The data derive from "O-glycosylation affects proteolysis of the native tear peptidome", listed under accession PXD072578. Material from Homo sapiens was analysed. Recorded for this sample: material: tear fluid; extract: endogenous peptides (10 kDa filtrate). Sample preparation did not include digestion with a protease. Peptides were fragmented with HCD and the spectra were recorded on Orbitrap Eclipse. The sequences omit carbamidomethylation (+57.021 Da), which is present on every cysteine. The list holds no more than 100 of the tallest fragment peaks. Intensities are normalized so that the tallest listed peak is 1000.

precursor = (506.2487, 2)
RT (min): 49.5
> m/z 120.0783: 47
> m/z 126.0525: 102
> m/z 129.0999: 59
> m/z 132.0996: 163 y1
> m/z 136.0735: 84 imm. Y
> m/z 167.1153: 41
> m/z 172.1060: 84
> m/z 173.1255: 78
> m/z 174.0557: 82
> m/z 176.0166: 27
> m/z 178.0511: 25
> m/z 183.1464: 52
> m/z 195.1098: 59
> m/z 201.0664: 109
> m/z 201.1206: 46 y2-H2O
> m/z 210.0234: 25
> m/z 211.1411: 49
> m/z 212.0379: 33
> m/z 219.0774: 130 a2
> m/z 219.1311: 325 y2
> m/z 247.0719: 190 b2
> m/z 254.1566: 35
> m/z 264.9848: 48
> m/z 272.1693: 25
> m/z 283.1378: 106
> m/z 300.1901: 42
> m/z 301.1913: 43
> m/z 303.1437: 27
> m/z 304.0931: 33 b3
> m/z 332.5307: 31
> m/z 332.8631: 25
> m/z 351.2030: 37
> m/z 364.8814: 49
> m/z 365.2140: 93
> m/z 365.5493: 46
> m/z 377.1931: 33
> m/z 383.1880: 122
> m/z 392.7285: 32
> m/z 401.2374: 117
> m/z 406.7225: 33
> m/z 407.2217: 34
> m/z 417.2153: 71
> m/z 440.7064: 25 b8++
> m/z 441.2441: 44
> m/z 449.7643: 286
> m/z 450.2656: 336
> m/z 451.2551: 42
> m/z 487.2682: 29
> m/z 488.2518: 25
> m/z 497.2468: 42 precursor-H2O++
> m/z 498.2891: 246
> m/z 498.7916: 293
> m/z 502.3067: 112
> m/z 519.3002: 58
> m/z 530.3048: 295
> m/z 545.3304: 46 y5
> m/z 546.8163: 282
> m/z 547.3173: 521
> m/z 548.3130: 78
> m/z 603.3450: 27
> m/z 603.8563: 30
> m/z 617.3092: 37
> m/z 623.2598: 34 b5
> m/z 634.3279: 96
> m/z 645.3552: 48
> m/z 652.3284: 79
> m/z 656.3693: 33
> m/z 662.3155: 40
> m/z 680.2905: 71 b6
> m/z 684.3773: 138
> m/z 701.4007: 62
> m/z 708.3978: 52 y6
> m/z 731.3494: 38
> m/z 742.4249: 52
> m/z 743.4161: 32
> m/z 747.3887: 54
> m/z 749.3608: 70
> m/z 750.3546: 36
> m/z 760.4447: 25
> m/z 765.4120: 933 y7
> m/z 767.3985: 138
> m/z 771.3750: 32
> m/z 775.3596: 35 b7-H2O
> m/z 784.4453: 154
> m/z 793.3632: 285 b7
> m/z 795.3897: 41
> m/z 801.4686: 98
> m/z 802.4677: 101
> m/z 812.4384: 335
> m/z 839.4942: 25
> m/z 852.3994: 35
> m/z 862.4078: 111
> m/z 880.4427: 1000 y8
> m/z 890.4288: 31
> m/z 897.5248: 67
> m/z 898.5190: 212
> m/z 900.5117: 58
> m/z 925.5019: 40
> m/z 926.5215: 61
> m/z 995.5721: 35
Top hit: MDGYRGISL - 99%
Elemental formula: C43H70N12O14S | Intensity explained: 33% | Bonds covered: 8 of 8 | Protein match: Lysozyme C (LYZ, P61626) | Species: Homo sapiens | Measured neutral mass: 1010.483 Da | Order taken from the database: none
Another precursor seems to contribute: RPYLPGQLPPPPLYRPR [z=4] - b2 254.1566, y2 272.1693, b4 530.3048, b6 684.3773, y6 801.4686, b7 812.4384, y7 898.5190, y8 995.5721